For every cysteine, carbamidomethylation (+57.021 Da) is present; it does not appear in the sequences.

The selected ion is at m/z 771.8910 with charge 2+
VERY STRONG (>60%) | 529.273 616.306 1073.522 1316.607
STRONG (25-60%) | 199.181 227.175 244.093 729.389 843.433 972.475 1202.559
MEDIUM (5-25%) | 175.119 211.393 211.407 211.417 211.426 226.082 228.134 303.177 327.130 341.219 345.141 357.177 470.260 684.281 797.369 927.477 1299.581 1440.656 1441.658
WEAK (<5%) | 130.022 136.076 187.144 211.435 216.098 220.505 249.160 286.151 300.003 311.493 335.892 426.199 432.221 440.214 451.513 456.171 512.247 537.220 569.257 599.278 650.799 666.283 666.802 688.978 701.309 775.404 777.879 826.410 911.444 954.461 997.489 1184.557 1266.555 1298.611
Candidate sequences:
#1 ILNETENLSPEQR (0.99)
Elemental formula: C64H107N19O25
Error: -0.7 ppm
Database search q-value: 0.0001
What each peak is: 175.119: y1; 303.177: y2; 432.221: y3; 529.273: y4; 616.306: y5; 729.389: y6; 843.433: y7; 972.475: y8; 1073.522: y9; 1202.559: y10; 1316.607: y11; 227.175: b2; 341.219: b3; 470.260: b4; 927.477: b8; 286.151: y2-NH3; 512.247: y4-NH3; 599.278: y5-NH3; 826.410: y7-NH3; 954.461: y8-H2O; 1184.557: y10-H2O; 1299.581: y11-NH3; 797.369: b7-NH3; 997.489: b9-NH3; 199.181: a2; 216.098: int NE-CO; 226.082: int NE-H2O; 228.134: int LN; 244.093: int NE; 327.130: int NET-H2O; 345.141: int NET; 357.177: int LNE

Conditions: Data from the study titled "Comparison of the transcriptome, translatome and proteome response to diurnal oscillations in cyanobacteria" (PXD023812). The sample was taken from Synechocystis sp. PCC 6803 substr. GT-I. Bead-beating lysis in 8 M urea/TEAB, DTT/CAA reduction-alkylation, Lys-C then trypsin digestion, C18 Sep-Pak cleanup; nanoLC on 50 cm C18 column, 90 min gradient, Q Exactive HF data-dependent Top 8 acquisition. Recorded for this sample: strain: PCC 6803 substrain GT-I; material: cells; medium: BG-11; setting: turbidostat photobioreactor, artificial day-night light regime, 7% CO2. Digested with trypsin. MS2 spectra: HCD, acquired on Q Exactive HF.